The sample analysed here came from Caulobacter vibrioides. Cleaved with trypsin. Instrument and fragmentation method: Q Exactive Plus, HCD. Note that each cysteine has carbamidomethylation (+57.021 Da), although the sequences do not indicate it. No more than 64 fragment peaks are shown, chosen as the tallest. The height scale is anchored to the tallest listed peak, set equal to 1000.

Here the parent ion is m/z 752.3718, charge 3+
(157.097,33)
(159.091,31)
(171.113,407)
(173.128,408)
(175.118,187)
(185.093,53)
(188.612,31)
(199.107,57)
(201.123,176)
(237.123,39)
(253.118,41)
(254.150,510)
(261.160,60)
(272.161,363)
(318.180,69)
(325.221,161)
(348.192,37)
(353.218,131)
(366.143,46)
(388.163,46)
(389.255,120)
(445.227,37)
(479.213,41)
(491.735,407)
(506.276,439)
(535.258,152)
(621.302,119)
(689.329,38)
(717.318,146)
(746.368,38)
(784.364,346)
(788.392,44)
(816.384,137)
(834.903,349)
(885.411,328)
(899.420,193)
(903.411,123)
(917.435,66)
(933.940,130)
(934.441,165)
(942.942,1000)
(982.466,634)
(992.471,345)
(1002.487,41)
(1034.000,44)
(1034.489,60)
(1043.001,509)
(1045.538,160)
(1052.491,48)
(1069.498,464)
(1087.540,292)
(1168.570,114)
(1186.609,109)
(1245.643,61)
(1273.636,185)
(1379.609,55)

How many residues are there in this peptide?
The peptide has 20 residues.

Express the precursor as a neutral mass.
M = (m/z − 1.00728) × 3 = 2254.094 Da.

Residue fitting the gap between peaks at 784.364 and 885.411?
Measured gap 101.047 versus residue mass 101.048: a match to threonine (T).

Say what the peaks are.
175.118 is y1 +R; 506.276 is y4 +SLM; 621.302 is y5 +D; 784.364 is y6 +Y; 885.411 is y7 +T; 982.466 is y8 +P; 491.735 is y8^2; 1069.498 is y9 +S; 535.258 is y9^2; 1168.570 is y10 +V; 834.903 is y14^2; 899.420 is y15^2 +E; 942.942 is y16^2 +S; 992.471 is y17^2 +V; 1043.001 is y18^2 +T; 171.113 is b2 +GI; 272.161 is b3 +T; 1087.540 is b10; 1186.609 is b11 +V; 1273.636 is b12 +S; 933.940 is y16-H2O^2; 934.441 is y16-NH3^2; 1034.000 is y18-H2O^2; 1034.489 is y18-NH3^2; 254.150 is b3-H2O; 353.218 is b4-H2O; 1245.643 is a12; 746.368 is p-H2O^3; 157.097 is int SP-CO; 173.128 is int TV-CO; 185.093 is int SP; 199.107 is int PT; 201.123 is int TV; 479.213 is int YDSL

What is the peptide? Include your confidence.
GITVSESRQEVSPTYDSLMR
Conf.: near certain
Also possible: n/a

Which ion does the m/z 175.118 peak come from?
The identity of the m/z 175.118 peak is y1: the last residue (R), charge 1+.

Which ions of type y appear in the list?
y1, y4, y5, y6, y7, y8, y9, y10, y14, y15, y16, y17 and y18.

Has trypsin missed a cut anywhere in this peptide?
1 in total, after R8.

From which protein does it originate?
D-3-phosphoglycerate dehydrogenase (CCNA_03322, A0A0H3CCT7), residues 396 to 415.